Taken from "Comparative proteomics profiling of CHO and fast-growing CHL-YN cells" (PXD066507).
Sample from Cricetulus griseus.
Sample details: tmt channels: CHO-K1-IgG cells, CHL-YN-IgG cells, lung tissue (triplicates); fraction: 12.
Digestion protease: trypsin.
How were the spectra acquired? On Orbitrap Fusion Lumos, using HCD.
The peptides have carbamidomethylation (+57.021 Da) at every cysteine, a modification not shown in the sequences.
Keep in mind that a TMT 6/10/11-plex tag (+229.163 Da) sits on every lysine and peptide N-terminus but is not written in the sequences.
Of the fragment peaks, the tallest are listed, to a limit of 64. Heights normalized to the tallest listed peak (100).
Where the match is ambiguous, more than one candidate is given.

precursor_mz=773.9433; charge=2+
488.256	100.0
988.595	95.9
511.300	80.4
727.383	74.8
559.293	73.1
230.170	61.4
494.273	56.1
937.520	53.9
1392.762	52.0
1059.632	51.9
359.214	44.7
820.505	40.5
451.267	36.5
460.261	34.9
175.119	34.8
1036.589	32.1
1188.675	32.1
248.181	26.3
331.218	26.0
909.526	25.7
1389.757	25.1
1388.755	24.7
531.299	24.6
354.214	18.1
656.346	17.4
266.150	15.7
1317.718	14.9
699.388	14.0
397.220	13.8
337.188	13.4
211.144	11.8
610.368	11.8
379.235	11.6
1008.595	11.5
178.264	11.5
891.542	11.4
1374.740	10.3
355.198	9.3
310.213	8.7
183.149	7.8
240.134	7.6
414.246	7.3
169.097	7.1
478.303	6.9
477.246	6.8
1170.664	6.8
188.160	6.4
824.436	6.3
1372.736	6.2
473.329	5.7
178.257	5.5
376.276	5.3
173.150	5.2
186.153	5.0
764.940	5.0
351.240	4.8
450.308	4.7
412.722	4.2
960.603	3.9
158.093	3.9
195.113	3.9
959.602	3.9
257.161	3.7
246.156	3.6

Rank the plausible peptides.
EEAPAPLVPPAAR
Est. probability: 99%

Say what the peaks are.
y1: 175.119
y2: 246.156
y4: 414.246
y5: 511.300
y6: 610.368
y8: 820.505
y9: 891.542
y10: 988.595
y11: 1059.632
y12: 1188.675
b1: 359.214
b2: 488.256
b3: 559.293
b4: 656.346
b5: 727.383
b6: 824.436
b7: 937.520
b8: 1036.589
y1-NH3: 158.093
y4-NH3: 397.220
y5-NH3: 494.273
y12-H2O: 1170.664
a1: 331.218
a2: 460.261
a3: 531.299
a5: 699.388
a7: 909.526
a8: 1008.595
p-H2O++: 764.940
internal-AP: 169.097
internal-PL-CO: 183.149
internal-PP: 195.113
internal-PL: 211.144
internal-APA: 240.134
internal-PAP: 266.150
internal-PLV: 310.213
internal-APAP: 337.188
internal-PAPL: 379.235
internal-PAPLV: 478.303
tag ion: 230.170

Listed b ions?
b1, b2, b3, b4, b5, b6, b7 and b8.